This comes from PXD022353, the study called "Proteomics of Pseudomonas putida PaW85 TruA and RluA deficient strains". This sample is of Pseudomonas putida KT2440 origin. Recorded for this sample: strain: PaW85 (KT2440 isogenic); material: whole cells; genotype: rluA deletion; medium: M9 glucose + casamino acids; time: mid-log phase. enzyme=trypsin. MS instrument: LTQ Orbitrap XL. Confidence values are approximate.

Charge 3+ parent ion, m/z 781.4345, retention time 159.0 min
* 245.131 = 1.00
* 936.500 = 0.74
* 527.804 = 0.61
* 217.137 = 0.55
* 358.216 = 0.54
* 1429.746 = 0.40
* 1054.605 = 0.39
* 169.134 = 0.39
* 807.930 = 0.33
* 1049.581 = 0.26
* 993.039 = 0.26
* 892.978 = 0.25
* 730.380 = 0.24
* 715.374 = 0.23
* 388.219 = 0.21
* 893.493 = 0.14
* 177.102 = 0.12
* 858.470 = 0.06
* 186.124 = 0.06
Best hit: LMLLSGIGKPYDPVKNEGVVGR
Est. probability: 0.90
Calculated monoisotopic mass: 2341.2828 Da
Error: -0.5 ppm
From protein: Gluconate 2-dehydrogenase flavoprotein subunit (PP_3383, Q88HH5)
Protein positions: 324-345
Species: Pseudomonas putida
Peak assignments: 245.131 b2+, 936.500 y18++, 527.804 y10++, 217.137 a2+, 358.216 b3+, 1429.746 y13+, 1054.605 y10+, 807.930 y15++, 1049.581 y20++, 993.039 y19++, 892.978 y17++, 730.380 y7+, 715.374 y13++, 858.470 y8+, 186.124 internal GK